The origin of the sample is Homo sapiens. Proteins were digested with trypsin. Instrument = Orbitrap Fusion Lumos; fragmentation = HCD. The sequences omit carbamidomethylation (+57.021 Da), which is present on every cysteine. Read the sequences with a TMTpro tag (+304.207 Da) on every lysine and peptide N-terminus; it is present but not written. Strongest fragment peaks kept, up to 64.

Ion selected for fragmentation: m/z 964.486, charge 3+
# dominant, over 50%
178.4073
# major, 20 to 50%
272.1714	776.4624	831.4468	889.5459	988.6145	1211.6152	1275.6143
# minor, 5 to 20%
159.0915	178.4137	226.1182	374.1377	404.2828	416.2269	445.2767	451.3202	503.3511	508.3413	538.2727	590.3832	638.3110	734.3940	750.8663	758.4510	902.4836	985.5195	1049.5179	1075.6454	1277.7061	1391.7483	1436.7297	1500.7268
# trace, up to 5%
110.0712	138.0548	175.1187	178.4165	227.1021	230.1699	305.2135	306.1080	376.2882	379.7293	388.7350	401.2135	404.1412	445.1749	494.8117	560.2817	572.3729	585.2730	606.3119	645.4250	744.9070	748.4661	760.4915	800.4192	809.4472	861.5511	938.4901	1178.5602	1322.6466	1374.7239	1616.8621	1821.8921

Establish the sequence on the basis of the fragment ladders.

Converting the precursor at m/z 964.486 (3+) to neutral mass gives 2890.436 Da.

The y ions, taken from the C-terminus, build up from water plus a proton (19.018):
y1 175.1187: +156.1009 = R
y2 272.1714: +97.0527 = P
y3 401.2135: +129.0421 = E
y4 538.2727: +137.0592 = H
y6 734.3940: +196.1213 = maybe P + V; order not shown
y7 831.4468: +97.0528 = P
y8 902.4836: +71.0368 = A
y9 1049.5179: +147.0343 = M(+15.99)
y10 1178.5602: +129.0423 = E
y11 1275.6143: +97.0541 = P
y13 1500.7268: +225.1125 = maybe P + Q; order not shown
End of the y ladder to MH+: 1390.72 = an unread stretch

With a proton (1.007) as the starting point, the b ladder from the N-terminus reads:
b1 404.2828: +403.2755 = V with the terminal +304.21
b2 503.3511: +99.0683 = V
b3 590.3832: +87.0321 = S
b4 776.4624: +186.0792 = W
b5 889.5459: +113.0835 = L/I
b6 988.6145: +99.0686 = V
b7 1075.6454: +87.0309 = S
b9 1277.7061: +202.0607 = maybe A + M, or D + S; order not shown
b10 1391.7483: +114.0422 = N
b12 1616.8621: +225.1138 = maybe P + Q; order not shown

The steps fix VVSWLVS(202.0607 Da)N(225.1138 Da)PEM[Oxidation]AP(196.1213 Da)HEPR, where a mass stands for residues that they leave open. Mass does not tell L from I, so L stands for either.

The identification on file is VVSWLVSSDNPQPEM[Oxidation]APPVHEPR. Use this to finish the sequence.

The gap of 202.0607 is SD, calculated 202.059.
The gap of 225.1138 is PQ, calculated 225.111.
The gap of 196.1213 is PV, calculated 196.121.
The whole peptide comes to 2890.461 Da, against 2890.436 measured.

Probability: 90%
Assignments: 175.12 is y1 +R, 272.17 is y2 +P, 401.21 is y3 +E, 538.27 is y4 +H, 734.39 is y6 +PV, 831.45 is y7 +P, 416.23 is y7++, 902.48 is y8 +A, 1049.52 is y9 +M[Oxidation], 1178.56 is y10 +E, 1275.61 is y11 +P, 638.31 is y11++, 1500.73 is y13 +PQ, 750.87 is y13++, 404.28 is b1 +V, 503.35 is b2 +V, 590.38 is b3 +S, 776.46 is b4 +W, 889.55 is b5 +L, 988.61 is b6 +V, 1075.65 is b7 +S, 1277.71 is b9 +SD, 1391.75 is b10 +N, 1616.86 is b12 +PQ, 985.52 is y9-CH4SO, 1211.62 is y11-CH4SO, 606.31 is y11-CH4SO++, 1436.73 is y13-CH4SO, 572.37 is b3-H2O, 758.45 is b4-H2O, 1374.72 is b10-NH3, 376.29 is a1, 748.47 is a4, 861.55 is a5, 226.12 is internal PQ, 227.10 is internal PE, 374.14 is internal PEM[Oxidation], 404.14 is internal SSDN, 445.17 is internal PEM[Oxidation]A, 560.28 is internal PPVHE, 110.07 is immonium H, 159.09 is immonium W, 305.21 is tag ion